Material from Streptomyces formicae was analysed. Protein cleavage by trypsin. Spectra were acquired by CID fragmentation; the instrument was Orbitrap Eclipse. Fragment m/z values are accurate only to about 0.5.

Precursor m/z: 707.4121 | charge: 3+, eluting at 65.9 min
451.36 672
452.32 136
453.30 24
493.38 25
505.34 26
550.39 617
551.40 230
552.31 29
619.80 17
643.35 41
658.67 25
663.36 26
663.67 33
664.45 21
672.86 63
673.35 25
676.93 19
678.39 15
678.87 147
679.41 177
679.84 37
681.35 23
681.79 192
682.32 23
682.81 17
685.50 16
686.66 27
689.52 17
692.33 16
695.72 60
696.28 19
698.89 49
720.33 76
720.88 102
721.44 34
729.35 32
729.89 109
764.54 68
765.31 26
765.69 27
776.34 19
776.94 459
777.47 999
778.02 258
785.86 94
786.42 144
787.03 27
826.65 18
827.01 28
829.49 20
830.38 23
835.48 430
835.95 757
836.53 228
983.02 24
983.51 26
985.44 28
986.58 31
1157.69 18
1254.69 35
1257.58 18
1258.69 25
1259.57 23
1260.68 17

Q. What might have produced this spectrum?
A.
1. [TMTpro]-AEPVQGVGDQATLVK[TMTpro]	secure, 99%

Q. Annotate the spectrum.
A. y1 at 451.36 | y1 13C at 452.32 | b7++ at 493.38 | b2 at 505.34 | y2 at 550.39 | y2 13C at 551.40 | b10++ at 643.35 | b11++ at 678.87 | b12++ at 729.35 | y4 at 764.54 | b13-H2O++ at 776.94 | b13++ at 786.42 | b5 at 829.49 | b14++ at 835.95 | b7 at 985.44 | b9 at 1157.69

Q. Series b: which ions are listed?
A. b2, b5, b7, b9, b10, b11, b12, b13 and b14.

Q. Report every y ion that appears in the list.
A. y1, y2 and y4.